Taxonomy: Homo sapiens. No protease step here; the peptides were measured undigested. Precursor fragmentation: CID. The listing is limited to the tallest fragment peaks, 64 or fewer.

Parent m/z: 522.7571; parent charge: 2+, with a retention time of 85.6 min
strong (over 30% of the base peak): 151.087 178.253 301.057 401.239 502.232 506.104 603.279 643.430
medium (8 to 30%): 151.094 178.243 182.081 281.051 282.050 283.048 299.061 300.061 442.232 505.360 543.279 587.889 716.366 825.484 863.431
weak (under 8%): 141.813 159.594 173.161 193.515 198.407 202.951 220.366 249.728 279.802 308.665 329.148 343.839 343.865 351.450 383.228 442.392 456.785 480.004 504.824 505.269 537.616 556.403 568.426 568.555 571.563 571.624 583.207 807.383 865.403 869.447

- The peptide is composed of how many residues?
  9 amino acid residues.

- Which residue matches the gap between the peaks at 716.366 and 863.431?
  It works out to 147.065, which fits phenylalanine (F) (residue mass 147.068).

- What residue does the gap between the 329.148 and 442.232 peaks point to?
  It works out to 113.084, which fits leucine or isoleucine (L/I) (residue mass 113.084).

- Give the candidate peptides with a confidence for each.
  VAEMATLFY (prob. 99%)

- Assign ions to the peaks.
  182.081 [y1], 329.148 [y2], 442.232 [y3], 502.232 [b5], 543.279 [y4], 603.279 [b6], 716.366 [b7], 863.431 [b8]

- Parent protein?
  Peroxisomal N(1)-acetyl-spermine/spermidine oxidase (PAOX, Q6QHF9), residues 127 to 135.

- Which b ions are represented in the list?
  b5, b6, b7 and b8.